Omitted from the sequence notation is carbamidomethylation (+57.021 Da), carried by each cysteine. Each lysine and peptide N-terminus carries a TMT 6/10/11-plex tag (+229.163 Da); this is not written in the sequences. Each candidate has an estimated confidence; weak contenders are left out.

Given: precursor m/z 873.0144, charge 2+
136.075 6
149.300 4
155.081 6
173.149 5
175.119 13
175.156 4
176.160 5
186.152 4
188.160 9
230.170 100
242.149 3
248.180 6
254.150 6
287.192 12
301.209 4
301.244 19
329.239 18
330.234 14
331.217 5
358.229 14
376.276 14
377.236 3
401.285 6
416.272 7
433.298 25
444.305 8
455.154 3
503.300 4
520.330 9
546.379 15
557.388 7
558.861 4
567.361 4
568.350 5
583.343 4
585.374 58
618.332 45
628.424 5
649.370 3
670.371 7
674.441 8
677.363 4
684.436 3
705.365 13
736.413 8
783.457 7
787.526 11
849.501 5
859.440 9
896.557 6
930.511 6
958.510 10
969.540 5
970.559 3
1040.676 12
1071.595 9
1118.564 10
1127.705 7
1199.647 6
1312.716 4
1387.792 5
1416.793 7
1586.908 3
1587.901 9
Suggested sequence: VSSDSPGVLQLGK [firm]
Modifications: only the fixed ones
Elemental formula: C71[13C]8H135N17[15N]2O24
Theoretical neutral mass: 1744.0136 Da
Mass error: +0.3 ppm
Intensity explained: 53%
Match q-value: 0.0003
Organism: Mus musculus
Measured neutral mass: 1744.014 Da
Residues whose order the peaks leave open: P6-G7
Peak annotations:
136.075 6 ?
149.300 4 ?
155.081 6 ?
173.149 5 ?
175.119 13 ?
175.156 4 ?
176.160 5 ?
186.152 4 ?
188.160 9 ?
230.170 100 whole tag
242.149 3 ?
248.180 6 ?
254.150 6 PGV internal
287.192 12 ?
301.209 4 ?
301.244 19 a1
329.239 18 b1
330.234 14 ?
331.217 5 ?
358.229 14 ?
376.276 14 y1
377.236 3 ?
401.285 6 ?
416.272 7 b2
433.298 25 y2
444.305 8 ?
455.154 3 ?
503.300 4 b3
520.330 9 ?
546.379 15 y3
557.388 7 ?
558.861 4 ?
567.361 4 ?
568.350 5 ?
583.343 4 ?
585.374 58 ?
618.332 45 b4
628.424 5 ?
649.370 3 ?
670.371 7 ?
674.441 8 y4
677.363 4 ?
684.436 3 ?
705.365 13 b5
736.413 8 ?
783.457 7 ?
787.526 11 y5
849.501 5 ?
859.440 9 b7
896.557 6 ?
930.511 6 a8
958.510 10 b8
969.540 5 ?
970.559 3 ?
1040.676 12 y8
1071.595 9 b9
1118.564 10 ?
1127.705 7 y9
1199.647 6 b10
1312.716 4 ?
1387.792 5 ?
1416.793 7 y12
1586.908 3 ?
1587.901 9 ?

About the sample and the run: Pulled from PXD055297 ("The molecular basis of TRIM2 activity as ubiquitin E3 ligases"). Species listed for the study: Homo sapiens and Mus musculus. Recorded for this sample: method: TMT isobaric labelling, high pH reversed-phase fractionation, nanoLC-MS/MS DDA; fraction: fraction 3. Proteolysis: trypsin. Fragmentation technique: HCD.